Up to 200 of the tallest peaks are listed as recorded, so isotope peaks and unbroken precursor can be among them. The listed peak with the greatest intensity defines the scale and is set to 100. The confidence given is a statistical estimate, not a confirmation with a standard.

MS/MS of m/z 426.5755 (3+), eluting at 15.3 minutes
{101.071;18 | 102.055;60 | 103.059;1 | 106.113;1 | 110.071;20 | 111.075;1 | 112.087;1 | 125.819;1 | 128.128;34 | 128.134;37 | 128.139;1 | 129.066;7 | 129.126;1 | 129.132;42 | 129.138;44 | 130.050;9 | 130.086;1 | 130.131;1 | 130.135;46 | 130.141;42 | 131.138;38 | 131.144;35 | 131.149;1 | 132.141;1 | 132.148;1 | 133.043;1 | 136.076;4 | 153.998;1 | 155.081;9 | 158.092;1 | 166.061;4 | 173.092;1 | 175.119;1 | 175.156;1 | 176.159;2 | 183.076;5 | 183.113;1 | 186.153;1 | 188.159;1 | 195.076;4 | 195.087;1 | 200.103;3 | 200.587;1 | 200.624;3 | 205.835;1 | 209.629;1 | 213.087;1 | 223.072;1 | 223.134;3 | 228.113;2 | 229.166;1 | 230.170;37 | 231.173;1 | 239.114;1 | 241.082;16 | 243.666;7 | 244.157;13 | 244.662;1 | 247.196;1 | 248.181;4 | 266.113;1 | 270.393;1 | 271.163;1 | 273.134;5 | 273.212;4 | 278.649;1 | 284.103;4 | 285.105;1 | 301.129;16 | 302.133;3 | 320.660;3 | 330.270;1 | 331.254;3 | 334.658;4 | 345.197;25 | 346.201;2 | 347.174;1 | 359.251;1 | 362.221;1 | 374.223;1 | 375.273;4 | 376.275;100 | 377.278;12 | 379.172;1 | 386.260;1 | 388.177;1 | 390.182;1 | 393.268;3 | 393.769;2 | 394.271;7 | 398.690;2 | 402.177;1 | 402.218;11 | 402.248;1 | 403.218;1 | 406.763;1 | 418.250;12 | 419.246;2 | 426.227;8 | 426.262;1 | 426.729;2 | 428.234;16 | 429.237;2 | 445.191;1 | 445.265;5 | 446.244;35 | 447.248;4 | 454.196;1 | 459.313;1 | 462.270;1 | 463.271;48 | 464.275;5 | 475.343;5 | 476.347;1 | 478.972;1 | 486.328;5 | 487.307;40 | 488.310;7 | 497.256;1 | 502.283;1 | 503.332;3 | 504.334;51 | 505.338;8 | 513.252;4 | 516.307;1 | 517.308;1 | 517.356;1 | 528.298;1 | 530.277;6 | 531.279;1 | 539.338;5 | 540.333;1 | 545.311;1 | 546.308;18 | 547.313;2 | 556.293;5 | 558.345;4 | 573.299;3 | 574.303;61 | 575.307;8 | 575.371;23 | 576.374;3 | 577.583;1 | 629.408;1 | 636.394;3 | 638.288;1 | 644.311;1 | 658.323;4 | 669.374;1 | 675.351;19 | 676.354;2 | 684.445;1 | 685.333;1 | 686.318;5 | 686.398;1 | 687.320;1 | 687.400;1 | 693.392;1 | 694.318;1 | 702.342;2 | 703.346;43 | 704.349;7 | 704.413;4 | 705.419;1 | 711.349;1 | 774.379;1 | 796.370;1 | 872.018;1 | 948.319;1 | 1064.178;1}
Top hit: [TMT6plex]-DTQEAQK[TMT6plex]
Chance of being right: 99%
Modifications: a TMT 6/10/11-plex tag on the N-terminus and a TMT 6/10/11-plex tag on K7
Precursor mass error: +1.4 ppm
Matched intensity: 74%
Backbone bonds with an ion: 6 of 6
Observed mass: 1276.705 Da
Order not shown by the fragments: none
Peak labels:
imm Q	101.071
imm E	102.055
imm E+i	103.059
reporter	128.128
reporter	128.134
reporter	128.139
reporter	129.126
reporter	129.132
reporter	129.138
reporter	130.131
reporter	130.135
reporter	130.141
reporter	131.138
reporter	131.144
reporter	131.149
reporter+i	132.141
reporter+i	132.148
internal AQ	200.103
intact tag	230.170
intact tag+i	231.173
y2-NH3(2+)	244.157
b1	345.197
b1+i	346.201
y1-NH3	359.251
y1	376.275
y1+i	377.278
a2	418.250
b2-H2O	428.234
b2-H2O+i	429.237
b2	446.244
b2+i	447.248
y2-NH3	487.307
y2-NH3+i	488.310
y2	504.334
y2+i	505.338
a3	546.308
a3+i	547.313
b3-H2O	556.293
y3-NH3	558.345
b3	574.303
b3+i	575.307
y3	575.371
y3+i	576.374
a4	675.351
a4+i	676.354
b4-H2O	685.333
b4-NH3	686.318
y4-H2O	686.398
b4-NH3+i	687.320
y4-H2O+i	687.400
b4	703.346
b4+i	704.349
y4	704.413
y4+i	705.419
b5	774.379

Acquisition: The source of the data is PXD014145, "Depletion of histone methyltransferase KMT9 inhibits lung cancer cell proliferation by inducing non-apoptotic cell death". Source organism: Homo sapiens. The enzyme used for digestion was trypsin. Acquisition: HCD on Q Exactive.